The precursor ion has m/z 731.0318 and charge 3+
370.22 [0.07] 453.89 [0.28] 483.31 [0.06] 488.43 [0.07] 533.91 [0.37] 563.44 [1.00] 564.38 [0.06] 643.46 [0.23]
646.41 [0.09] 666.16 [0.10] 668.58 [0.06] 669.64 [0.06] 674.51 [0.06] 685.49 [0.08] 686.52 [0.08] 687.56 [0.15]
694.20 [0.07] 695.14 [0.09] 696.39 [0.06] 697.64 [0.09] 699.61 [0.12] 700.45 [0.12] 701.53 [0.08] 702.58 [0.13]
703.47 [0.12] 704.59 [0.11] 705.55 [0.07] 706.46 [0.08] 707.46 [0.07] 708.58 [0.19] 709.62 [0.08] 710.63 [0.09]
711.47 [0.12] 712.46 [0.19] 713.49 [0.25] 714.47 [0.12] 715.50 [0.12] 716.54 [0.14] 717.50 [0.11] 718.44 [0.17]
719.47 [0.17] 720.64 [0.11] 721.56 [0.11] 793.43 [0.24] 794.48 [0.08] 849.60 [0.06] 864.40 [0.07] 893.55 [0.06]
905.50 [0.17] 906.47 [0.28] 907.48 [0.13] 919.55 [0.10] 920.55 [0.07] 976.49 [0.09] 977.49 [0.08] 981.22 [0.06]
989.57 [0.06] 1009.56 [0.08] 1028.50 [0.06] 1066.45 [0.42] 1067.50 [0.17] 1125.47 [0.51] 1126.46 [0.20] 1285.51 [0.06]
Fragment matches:
m/z 453.89: b8++
m/z 533.91: b9++
m/z 563.44: y10++
m/z 643.46: y11++
m/z 646.41: b6+
m/z 793.43: b7+
m/z 794.48: b7+ 13C
m/z 906.47: b8+
m/z 907.48: b8+ 13C
m/z 1028.50: y9+
m/z 1066.45: b9+
m/z 1067.50: b9+ 13C
m/z 1125.47: y10+
m/z 1126.46: y10+ 13C
m/z 1285.51: y11+
Peptide call: HNIAPIFIC[Carbamidomethyl]PPNADDDLLR
ID confidence: fairly confident
Other possibilities: n/a
Formula: C97H151N27O29S; Matched intensity: 46%; Cleavages seen: 5 of 18; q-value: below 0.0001; Measured neutral mass: 2190.074 Da; Residues whose order the peaks leave open: H1-I6, P11-R19

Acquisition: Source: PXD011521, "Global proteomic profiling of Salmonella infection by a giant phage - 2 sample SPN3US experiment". Enzyme used for proteolysis: trypsin. These spectra were measured on LTQ Orbitrap Velos. MS2 resolution: low (0.5 m/z tolerance).